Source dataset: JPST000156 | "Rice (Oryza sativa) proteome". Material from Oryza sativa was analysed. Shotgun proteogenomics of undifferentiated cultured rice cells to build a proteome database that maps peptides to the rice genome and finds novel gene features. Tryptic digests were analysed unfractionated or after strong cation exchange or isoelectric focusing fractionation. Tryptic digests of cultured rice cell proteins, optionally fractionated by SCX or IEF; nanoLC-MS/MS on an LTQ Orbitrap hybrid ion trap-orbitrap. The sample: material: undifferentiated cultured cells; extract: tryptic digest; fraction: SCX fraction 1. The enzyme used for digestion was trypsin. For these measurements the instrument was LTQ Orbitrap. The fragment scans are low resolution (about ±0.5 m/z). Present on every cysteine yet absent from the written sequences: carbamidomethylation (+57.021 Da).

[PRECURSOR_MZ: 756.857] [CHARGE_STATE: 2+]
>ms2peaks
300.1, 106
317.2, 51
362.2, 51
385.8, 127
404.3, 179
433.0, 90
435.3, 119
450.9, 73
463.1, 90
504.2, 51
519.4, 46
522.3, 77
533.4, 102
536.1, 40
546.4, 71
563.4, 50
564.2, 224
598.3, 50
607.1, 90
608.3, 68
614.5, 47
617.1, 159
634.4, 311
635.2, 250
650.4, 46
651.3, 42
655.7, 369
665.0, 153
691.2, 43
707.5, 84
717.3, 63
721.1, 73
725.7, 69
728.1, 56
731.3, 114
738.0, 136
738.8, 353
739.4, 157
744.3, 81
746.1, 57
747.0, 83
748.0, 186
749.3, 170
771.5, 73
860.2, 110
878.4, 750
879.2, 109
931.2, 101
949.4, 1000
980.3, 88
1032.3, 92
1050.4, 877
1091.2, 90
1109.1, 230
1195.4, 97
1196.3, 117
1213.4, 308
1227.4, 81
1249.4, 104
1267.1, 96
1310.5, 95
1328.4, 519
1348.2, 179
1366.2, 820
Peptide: AIDYTAEDTESAVK (confident, 99%)
Modified residues: none
Molecular formula: C64H101N15O27
Theoretical neutral mass: 1511.6991 Da
Bond coverage: 11 of 13
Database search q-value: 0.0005
Neutral mass: 1511.699 Da
Annotation: y3+ (317.2) | y4+ (404.3) | y5+ (533.4) | y6+ (634.4) | y7+ (749.3) | y8+ (878.4) | y9+ (949.4) | y10+ (1050.4) | y11+ (1213.4) | y12+ (1328.4) | y12++ (665.0) | b3+ (300.1) | b4+ (463.1) | b5+ (564.2) | b9+ (980.3) | b11+ (1196.3) | b13+ (1366.2) | y7-H2O+ (731.3) | y10-H2O+ (1032.3) | y11-H2O+ (1195.4) | y11-H2O++ (598.3) | y12-H2O+ (1310.5) | y12-H2O++ (655.7) | b5-H2O+ (546.4) | b7-H2O+ (746.1) | b12-H2O+ (1249.4) | a5+ (536.1) | y11++ or a6+ (607.1) | b6-H2O+ or y6-NH3+ (617.1) | prec-H2O++ (748.0)